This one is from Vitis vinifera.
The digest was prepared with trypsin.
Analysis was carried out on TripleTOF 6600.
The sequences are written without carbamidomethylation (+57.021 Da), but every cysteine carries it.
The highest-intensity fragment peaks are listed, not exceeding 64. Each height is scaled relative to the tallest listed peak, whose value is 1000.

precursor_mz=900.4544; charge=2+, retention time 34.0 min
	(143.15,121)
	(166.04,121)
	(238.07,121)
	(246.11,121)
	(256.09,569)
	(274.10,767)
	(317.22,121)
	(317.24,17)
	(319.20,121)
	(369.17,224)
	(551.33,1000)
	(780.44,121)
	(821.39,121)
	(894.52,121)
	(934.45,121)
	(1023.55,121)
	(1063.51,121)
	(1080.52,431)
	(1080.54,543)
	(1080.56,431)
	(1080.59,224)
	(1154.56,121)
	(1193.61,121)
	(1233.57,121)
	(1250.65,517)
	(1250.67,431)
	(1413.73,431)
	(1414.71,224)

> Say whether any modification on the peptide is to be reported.
None.

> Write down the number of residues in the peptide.
The peptide has 17 residues.

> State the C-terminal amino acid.
It is lysine (K).

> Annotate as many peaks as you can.
| m/z | ion |
|---|---|
| 317.22 | y3 |
| 551.33 | y5 |
| 780.44 | y7 |
| 1023.55 | y9 |
| 1080.54 | y10 |
| 1193.61 | y11 |
| 1250.65 | y12 |
| 1413.73 | y13 |
| 274.10 | b3 |
| 1063.51 | y10-NH3 |
| 256.09 | b3-H2O |
| 369.17 | b4-H2O |
| 246.11 | a3 |

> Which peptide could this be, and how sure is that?
1) DASLYGLGENTQPHGIK, probability 99%

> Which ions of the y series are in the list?
y3, y5, y7, y9, y10, y11, y12 and y13.

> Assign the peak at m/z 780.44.
Assignment for m/z 780.44: y7, i.e. the last 7 residues (TQPHGIK), charge 1+.

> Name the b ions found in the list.
b3.

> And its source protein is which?
Alpha-xylosidase 1 (VitviT2T_000272, A0ABY9BC27), residues 179 to 195 (other genes whose proteins hold it: 2).